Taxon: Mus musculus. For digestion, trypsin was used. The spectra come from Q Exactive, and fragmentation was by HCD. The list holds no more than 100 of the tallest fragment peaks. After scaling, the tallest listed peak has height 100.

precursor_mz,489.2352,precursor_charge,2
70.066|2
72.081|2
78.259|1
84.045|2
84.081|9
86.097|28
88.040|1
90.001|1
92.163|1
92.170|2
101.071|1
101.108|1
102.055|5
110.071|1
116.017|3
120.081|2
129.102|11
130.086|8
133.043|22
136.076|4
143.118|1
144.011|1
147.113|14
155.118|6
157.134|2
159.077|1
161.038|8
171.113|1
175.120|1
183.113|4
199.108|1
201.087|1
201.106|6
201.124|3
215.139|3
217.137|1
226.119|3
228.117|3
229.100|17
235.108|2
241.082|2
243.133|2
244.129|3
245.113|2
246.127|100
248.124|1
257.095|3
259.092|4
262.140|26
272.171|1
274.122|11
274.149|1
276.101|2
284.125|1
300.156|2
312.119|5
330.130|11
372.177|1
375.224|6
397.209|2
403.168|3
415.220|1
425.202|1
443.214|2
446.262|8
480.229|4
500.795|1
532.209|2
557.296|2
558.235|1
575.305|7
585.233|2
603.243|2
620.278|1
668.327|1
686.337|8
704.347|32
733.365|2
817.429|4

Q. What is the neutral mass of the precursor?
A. First m/z − 1.00728, then × 2: 976.456 Da.

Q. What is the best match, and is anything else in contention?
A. C(cam)IEEAIDK, 99%

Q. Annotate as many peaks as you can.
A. 147.113 [y1]; 262.140 [y2]; 375.224 [y3]; 446.262 [y4]; 575.305 [y5]; 704.347 [y6]; 817.429 [y7]; 274.122 [b2]; 403.168 [b3]; 532.209 [b4]; 603.243 [b5]; 129.102 [y1-H2O]; 130.086 [y1-NH3]; 244.129 [y2-H2O]; 245.113 [y2-NH3]; 557.296 [y5-H2O]; 686.337 [y6-H2O]; 585.233 [b5-H2O]; 133.043 [a1]; 246.127 [a2]; 480.229 [prec-H2O++]; 201.087 [internal-EA]; 215.139 [internal-IE-CO]; 241.082 [internal-EE-H2O]; 243.133 [internal-IE]; 259.092 [internal-EE]; 300.156 [internal-AID]; 312.119 [internal-EEA-H2O]; 330.130 [internal-EEA]; 372.177 [internal-IEE]; 443.214 [internal-IEEA]; 84.045 [E-H2O immonium]; 84.081 [K-NH3 immonium]; 86.097 [L/I immonium]; 88.040 [D immonium]; 101.108 [K immonium]; 102.055 [E immonium]

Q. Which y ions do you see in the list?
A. y1, y2, y3, y4, y5, y6 and y7.

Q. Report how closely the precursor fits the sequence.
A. A theoretical m/z of 489.2341 puts the error at +2.4 ppm.